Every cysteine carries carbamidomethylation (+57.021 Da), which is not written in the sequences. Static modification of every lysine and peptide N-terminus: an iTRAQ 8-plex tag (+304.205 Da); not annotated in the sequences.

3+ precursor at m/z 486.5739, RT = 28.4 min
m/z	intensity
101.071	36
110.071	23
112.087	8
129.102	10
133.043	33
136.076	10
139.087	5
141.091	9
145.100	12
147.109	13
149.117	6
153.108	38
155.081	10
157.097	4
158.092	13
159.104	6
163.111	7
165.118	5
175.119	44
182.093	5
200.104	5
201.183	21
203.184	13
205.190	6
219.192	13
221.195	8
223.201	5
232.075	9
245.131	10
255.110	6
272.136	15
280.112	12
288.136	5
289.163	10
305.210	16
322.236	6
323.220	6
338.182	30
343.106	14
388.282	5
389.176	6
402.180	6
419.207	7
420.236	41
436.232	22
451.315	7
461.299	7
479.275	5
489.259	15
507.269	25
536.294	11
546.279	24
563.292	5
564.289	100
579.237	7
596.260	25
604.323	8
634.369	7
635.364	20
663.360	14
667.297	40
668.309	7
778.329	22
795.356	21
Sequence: DSGVQACFNR
Conf.: almost certain
Modifications: only the fixed ones; Explained intensity: 62%; Bond coverage: 9 of 9; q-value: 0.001; Order taken from the database: none
Marked peaks: 101.07: immonium Q, 112.09: immonium R-17, 129.10: int(GV-28), 133.04: immonium C(cam), 157.10: int(GV), 158.09: y1-17, 175.12: y1, 200.10: int(QA), 232.08: int(AC), 272.14: y2-17, 289.16: y2, 305.21: tag ion, 419.21: y3-17, 420.24: b1, 436.23: y3, 479.28: a2, 489.26: b2-18, 507.27: b2, 536.29: a3, 546.28: b3-18, 564.29: b3, 579.24: y4-17, 596.26: y4, 635.36: a4, 663.36: b4, 667.30: y5, 778.33: y6-17, 795.36: y6

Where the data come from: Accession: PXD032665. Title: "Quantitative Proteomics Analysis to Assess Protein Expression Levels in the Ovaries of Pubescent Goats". Source species: Capra hircus. Recorded for this sample: strain: Anhui white goat; material: ovary; itraq mix: prepubertal and pubertal ovaries. The protein sample was treated with trypsin for digestion. Spectra from Q Exactive HF.